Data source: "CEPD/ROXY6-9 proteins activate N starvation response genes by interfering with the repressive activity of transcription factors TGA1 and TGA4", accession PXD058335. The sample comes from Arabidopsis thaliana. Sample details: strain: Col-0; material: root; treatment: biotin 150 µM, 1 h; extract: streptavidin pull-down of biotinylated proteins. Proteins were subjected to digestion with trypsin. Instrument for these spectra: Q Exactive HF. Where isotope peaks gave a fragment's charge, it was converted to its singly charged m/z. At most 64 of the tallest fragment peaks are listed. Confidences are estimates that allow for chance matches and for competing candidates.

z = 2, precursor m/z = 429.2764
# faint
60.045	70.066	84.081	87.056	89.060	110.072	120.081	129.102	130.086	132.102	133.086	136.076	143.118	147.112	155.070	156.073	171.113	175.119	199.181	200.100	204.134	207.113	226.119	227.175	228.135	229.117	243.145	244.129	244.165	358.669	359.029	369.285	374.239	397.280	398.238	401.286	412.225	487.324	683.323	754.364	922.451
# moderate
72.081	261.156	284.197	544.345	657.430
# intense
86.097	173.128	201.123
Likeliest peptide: SLIGLINK
Certainty: very strong
Theoretical neutral mass: 856.5382 Da
Precursor mass error: +0.1 ppm
Backbone bonds with an ion: 6 of 7
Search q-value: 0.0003
Neutral mass: 856.538 Da
Peaks accounted for: y(1) 147.112, y(2) 261.156, y(3) 374.239, y(4) 487.324, y(4)^2 244.165, y(5) 544.345, y(6) 657.430, b(2) 201.123, y(1)-H2O 129.102, y(1)-NH3 130.086, y(2)-H2O 243.145, y(2)-NH3 244.129, a(1) 60.045, a(2) 173.128, internal IG-CO 143.118, internal IG 171.113, internal LI-CO 199.181, internal LI 227.175, internal IN 228.135, internal LIG 284.197, internal LIGL 397.280, internal GLIN 398.238, K-NH3 immonium 84.081, L/I immonium 86.097, N immonium 87.056